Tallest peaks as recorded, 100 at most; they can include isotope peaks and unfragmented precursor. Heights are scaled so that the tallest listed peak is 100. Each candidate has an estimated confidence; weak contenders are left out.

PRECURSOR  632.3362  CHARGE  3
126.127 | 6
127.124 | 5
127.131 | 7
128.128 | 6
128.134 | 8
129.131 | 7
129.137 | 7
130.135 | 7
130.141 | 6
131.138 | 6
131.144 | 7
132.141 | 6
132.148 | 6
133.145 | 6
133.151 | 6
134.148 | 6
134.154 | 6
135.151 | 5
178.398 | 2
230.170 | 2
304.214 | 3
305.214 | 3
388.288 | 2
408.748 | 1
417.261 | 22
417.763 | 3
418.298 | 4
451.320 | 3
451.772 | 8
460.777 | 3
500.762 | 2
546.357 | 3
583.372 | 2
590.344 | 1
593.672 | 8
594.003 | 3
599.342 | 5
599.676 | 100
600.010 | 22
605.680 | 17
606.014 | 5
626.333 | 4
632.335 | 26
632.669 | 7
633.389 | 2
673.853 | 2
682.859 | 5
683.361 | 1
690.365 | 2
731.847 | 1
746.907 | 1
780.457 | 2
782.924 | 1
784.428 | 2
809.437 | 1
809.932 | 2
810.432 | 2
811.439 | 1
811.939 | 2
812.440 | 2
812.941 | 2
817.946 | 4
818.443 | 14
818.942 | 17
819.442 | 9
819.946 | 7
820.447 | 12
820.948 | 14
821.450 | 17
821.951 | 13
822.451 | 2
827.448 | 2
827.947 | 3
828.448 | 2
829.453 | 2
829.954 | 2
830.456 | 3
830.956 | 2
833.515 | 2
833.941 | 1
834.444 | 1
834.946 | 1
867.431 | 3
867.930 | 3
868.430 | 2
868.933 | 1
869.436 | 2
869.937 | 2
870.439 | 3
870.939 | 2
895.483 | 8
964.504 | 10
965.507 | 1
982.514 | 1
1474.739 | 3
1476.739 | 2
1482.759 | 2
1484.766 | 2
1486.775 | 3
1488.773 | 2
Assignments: 451.320 (y1); 304.214 (y2++); 833.515 (y4); 417.261 (y4++); 500.762 (y5++); 418.298 (b1); 546.357 (b2); 780.457 (b4); 895.483 (b5); 408.748 (y4-NH3++); 451.772 (y5-H3PO4++); 690.365 (y9-H3PO4++); 964.504 (b6-H3PO4); 673.853 (b9-H3PO4++); 599.676 (precursor-H3PO4+++); 626.333 (precursor-H2O+++); 632.335 (precursor+++); 305.214 (cleaved tag); 126.127 (reporter); 127.124 (reporter); 127.131 (reporter); 128.128 (reporter); 128.134 (reporter); 129.131 (reporter); 129.137 (reporter); 130.135 (reporter); 130.141 (reporter); 131.138 (reporter); 131.144 (reporter); 132.141 (reporter); 132.148 (reporter); 133.145 (reporter); 133.151 (reporter); 134.148 (reporter); 134.154 (reporter); 135.151 (reporter); 417.763 (y4++ iso1); 600.010 (precursor-H3PO4+++ iso1); 632.669 (precursor+++ iso1); 965.507 (b6-H3PO4 iso1)
Possible identities:
- (tmtpro)-LQSFDS(ph)PERK(tmtpro): 99%
Calculated monoisotopic mass: 1893.9847 Da
Precursor mass error: +1.1 ppm
Intensity explained: 60%
Bonds covered: 7 of 9
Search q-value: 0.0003
From protein: RNA-binding protein 6 (RBM6, P78332)
Residues: 1020-1029
Species: Homo sapiens
Order not shown by the fragments: S3-F4, P7-E8

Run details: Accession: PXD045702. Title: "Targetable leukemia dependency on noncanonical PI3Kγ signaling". Derived from Homo sapiens. Urea lysis, reduction/alkylation, LysC/trypsin digestion, TMTpro-18plex labelling, Fe-NTA phosphopeptide enrichment (mini-phos), StageTip desalting; nanoLC on Accucore C18 column, Orbitrap Fusion Lumos with FAIMSpro, high-resolution MS2. Protease for the digest: trypsin. Fragmentation: HCD; instrument: Orbitrap Fusion Lumos.